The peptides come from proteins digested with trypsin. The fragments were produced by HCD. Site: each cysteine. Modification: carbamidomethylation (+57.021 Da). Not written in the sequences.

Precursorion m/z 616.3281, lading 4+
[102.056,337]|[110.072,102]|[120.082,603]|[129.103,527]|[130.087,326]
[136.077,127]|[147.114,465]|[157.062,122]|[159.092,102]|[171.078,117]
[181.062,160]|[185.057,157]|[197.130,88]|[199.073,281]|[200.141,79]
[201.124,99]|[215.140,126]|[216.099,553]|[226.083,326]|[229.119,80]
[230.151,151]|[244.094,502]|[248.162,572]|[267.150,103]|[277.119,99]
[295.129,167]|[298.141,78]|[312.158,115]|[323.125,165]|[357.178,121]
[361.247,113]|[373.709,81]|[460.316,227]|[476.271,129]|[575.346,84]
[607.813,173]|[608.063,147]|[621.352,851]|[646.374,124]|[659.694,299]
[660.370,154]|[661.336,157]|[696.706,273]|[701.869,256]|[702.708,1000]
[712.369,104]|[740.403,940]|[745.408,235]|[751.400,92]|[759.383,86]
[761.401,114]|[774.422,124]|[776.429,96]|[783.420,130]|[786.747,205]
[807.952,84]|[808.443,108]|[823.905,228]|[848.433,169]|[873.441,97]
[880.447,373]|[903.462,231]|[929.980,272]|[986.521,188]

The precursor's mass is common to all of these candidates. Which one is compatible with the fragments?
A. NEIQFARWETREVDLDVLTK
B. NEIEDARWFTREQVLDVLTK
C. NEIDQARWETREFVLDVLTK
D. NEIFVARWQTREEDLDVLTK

Select B (NEIEDARWFTREQVLDVLTK).

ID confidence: almost certain, 98%
Ion assignments: imm E at 102.056, imm F at 120.082, y1-H2O+ at 129.103, y1-NH3+ at 130.087, y1+ at 147.114, imm W at 159.092, internal-LT-H2O at 197.130, internal-LD-CO at 201.124, internal-LT at 215.140, a2+ at 216.099, b2-H2O+ at 226.083, internal-LD at 229.119, y2-H2O+ at 230.151, b2+ at 244.094, y2+ at 248.162, b3+ at 357.178, y3+ at 361.247, y4+ at 460.316, y5+ at 575.346, y15+++ at 621.352, y16+++ at 659.694, y17+++ at 702.708, y18+++ at 740.403, y19+++ at 783.420